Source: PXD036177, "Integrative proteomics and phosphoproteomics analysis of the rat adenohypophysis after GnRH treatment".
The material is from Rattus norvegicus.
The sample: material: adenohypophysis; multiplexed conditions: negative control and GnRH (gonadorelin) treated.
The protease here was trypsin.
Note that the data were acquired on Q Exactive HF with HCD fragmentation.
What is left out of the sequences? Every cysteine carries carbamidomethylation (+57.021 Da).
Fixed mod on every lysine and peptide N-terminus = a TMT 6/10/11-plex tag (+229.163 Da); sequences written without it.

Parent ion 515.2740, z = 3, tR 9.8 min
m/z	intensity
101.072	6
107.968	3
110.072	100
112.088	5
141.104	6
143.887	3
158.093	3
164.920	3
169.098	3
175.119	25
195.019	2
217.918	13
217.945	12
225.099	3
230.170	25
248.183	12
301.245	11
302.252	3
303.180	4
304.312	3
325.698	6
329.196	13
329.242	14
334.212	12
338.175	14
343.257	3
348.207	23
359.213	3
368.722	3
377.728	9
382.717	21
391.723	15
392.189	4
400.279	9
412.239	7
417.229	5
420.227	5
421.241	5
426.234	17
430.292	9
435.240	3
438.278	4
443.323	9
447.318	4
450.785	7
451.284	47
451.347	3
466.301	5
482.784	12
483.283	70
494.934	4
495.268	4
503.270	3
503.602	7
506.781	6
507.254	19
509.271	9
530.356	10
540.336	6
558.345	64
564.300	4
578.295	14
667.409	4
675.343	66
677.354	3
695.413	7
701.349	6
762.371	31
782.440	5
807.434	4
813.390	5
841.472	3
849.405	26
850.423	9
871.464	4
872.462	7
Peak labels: 101.072 [immonium Q], 110.072 [immonium H], 112.088 [immonium R-NH3], 141.104 [int. PA-CO], 158.093 [y1-NH3], 169.098 [int. PA], 175.119 [y1], 225.099 [int. HS], 230.170 [intact tag], 338.175 [y7 2+], 343.257 [b1], 348.207 [b4 2+], 382.717 [b5-H2O 2+], 391.723 [b5 2+], 420.227 [y4], 426.234 [b6-H2O 2+], 430.292 [b2], 435.240 [b6 2+], 507.254 [y5], 509.271 [precursor-H2O 3+], 530.356 [a3], 540.336 [b3-H2O], 558.345 [b3], 578.295 [y6], 667.409 [a4], 675.343 [y7], 695.413 [b4], 762.371 [y8], 782.440 [b5], 849.405 [y9]
Rank 1: LSQHSSPASGTSR, probability 99%
Mods: only the fixed ones
Intensity explained: 59%
Bond coverage: 10 of 12
Residues the ladder does not order: G10-S12